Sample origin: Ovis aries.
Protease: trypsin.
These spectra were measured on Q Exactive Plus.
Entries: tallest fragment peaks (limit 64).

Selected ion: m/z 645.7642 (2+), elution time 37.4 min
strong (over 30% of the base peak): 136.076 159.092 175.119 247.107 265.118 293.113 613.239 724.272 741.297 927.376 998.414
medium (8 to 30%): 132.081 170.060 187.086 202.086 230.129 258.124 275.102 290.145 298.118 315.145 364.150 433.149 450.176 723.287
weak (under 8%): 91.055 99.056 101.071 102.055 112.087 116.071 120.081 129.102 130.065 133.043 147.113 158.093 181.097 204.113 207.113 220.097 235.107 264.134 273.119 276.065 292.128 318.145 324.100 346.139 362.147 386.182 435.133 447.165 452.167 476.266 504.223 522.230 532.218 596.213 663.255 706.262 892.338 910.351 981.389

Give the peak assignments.
175.119 = y1 +R | 290.145 = y2 +D | 450.176 = y3 +C(cam) | 613.239 = y4 +Y | 741.297 = y5 +Q | 927.376 = y6 +W | 998.414 = y7 +A | 293.113 = b2 +EY | 364.150 = b3 +A | 158.093 = y1-NH3 | 273.119 = y2-NH3 | 433.149 = y3-NH3 | 596.213 = y4-NH3 | 298.118 = y4-H2O++ | 723.287 = y5-H2O | 724.272 = y5-NH3 | 362.147 = y5-H2O++ | 910.351 = y6-NH3 | 981.389 = y7-NH3 | 275.102 = b2-H2O | 346.139 = b3-H2O | 532.218 = b4-H2O | 102.055 = a1 | 265.118 = a2 | 207.113 = int. YA-CO | 230.129 = int. AW-CO | 235.107 = int. YA | 258.124 = int. AW | 264.134 = int. QY-CO | 276.065 = int. C(cam)D | 292.128 = int. QY | 315.145 = int. WQ | 324.100 = int. YC(cam) | 386.182 = int. AWQ | 101.071 = Imm-Q | 112.087 = Imm-R-NH3 | 133.043 = Imm-C(cam) | 136.076 = Imm-Y | 159.092 = Imm-W

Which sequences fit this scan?
* EYAWQYC(cam)DR - very high, 99%

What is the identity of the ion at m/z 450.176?
m/z 450.176 is identified as y3, representing the last 3 residues (CDR), charge 1+.

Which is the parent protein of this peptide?
Binder of sperm 5 (BSP5, A0AC11CGR6), residues 143 to 151 (not unique: other genes encoding it, 1).